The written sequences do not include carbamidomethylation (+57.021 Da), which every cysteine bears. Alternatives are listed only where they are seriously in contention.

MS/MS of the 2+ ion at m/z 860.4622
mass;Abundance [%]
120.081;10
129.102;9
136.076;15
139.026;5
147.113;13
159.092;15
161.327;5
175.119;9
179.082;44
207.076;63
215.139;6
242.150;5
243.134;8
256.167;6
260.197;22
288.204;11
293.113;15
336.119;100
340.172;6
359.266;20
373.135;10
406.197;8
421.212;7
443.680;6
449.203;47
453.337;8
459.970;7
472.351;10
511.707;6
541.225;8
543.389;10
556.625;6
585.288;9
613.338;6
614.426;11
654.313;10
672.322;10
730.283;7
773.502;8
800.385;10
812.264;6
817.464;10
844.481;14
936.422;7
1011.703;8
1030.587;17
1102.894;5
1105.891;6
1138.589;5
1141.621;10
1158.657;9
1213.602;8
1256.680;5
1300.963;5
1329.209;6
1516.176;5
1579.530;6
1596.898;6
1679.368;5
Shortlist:
1. (+43.01)-YEILQSVDDAAIVIK (prob. 99%)
Modified residues: carbamylation on the N-terminus
Backbone bonds with an ion: 11 of 14
Species: Homo sapiens
Measured neutral mass: 1718.910 Da
Assigned peaks: [(129.102, "y1-H2O"), (136.076, "immonium Y"), (147.113, "y1"), (179.082, "a1"), (207.076, "b1"), (215.139, "internal EI-CO"), (242.150, "internal LQ"), (243.134, "internal EI"), (256.167, "internal AAI"), (260.197, "y2"), (336.119, "b2"), (359.266, "y3"), (373.135, "internal DDAA"), (421.212, "a3"), (449.203, "b3"), (472.351, "y4"), (543.389, "y5"), (614.426, "y6"), (844.481, "y8"), (1030.587, "y10"), (1141.621, "y11-NH3")]

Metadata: The sample was prepared from Homo sapiens. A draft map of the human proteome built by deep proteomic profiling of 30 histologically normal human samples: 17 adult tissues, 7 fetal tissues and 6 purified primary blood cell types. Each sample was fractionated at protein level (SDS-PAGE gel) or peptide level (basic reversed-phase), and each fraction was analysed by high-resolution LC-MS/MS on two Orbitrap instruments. Sample details: clinical group: histologically normal; time: adult; material: monocytes; extract: basic reversed-phase peptide fractionation; method: basic reversed-phase fractionation, LTQ Orbitrap Elite; fraction: 14. The sample was digested using trypsin. The fragments were produced by HCD.